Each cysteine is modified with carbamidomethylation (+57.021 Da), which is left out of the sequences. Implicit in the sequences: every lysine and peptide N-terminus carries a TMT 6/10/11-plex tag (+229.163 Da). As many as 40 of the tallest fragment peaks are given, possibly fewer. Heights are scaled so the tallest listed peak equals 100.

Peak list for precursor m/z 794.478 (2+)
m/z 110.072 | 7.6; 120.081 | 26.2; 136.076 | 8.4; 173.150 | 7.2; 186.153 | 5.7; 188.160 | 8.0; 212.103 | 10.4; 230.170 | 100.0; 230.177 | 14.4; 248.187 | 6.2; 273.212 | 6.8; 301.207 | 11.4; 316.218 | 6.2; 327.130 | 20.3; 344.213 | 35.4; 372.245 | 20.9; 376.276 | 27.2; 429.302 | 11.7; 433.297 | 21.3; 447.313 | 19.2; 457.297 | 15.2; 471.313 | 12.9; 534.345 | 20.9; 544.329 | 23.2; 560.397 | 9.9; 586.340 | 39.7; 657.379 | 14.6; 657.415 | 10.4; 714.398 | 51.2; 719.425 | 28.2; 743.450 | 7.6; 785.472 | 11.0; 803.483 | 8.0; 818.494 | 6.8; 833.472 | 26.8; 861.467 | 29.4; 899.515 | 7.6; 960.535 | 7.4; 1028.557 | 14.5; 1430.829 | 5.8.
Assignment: NLSLQNEIAK
How sure: firm
PTMs: only the fixed ones | Elemental formula: C64[13C]8H124N16[15N]2O21 | Cleavages seen: 9 of 9 | Protein: Plakophilin-2 (PKP2, Q99959) | Organism: Homo sapiens | Neutral mass: 1586.941 Da | Order not shown by the fragments: none
Interpreted peaks: y1 (376.276); y2 (447.313); y3 (560.397); y5 (803.483); b1 (344.213); b2 (457.297); b3 (544.329); b4 (657.415); b5 (785.472); b6 (899.515); b7 (1028.557); a1 (316.218); a2 (429.302); whole tag (230.170)

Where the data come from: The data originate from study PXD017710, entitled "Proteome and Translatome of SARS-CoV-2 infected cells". The sample material stems from Homo sapiens. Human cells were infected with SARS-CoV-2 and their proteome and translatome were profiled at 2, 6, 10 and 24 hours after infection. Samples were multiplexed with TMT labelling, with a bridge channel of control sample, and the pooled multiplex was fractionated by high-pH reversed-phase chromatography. Conditions of this sample: run type: fraction series; material: cells; fraction: 5. Digest: trypsin. Spectra were recorded on Q Exactive HF using HCD fragmentation.